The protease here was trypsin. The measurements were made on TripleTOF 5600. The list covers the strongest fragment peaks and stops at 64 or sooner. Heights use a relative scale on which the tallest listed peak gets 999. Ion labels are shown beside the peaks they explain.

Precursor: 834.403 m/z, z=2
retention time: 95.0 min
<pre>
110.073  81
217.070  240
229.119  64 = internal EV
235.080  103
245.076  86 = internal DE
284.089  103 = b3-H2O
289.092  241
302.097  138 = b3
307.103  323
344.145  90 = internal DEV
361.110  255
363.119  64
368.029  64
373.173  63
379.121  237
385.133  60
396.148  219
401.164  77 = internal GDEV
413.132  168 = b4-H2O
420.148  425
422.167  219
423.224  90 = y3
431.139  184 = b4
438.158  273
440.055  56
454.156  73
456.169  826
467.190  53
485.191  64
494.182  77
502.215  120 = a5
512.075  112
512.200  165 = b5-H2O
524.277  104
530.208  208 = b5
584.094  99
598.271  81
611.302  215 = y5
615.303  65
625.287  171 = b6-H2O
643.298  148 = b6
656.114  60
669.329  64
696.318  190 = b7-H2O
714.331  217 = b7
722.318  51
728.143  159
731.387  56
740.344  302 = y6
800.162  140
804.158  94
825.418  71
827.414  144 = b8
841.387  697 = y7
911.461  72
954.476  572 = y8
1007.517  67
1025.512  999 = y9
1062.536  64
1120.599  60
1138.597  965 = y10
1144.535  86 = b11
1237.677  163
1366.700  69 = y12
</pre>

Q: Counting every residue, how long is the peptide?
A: It contains 15 residues.

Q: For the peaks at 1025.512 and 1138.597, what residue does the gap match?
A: Here the gap is 113.085, a match for leucine or isoleucine (L/I) with its residue mass of 113.084.

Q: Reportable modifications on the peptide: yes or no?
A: Negative.

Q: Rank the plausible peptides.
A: EGDEVLALTESTFEK - 0.99

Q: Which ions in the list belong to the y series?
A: y3, y5, y6, y7, y8, y9, y10 and y12.

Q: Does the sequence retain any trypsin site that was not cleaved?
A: Zero missed sites.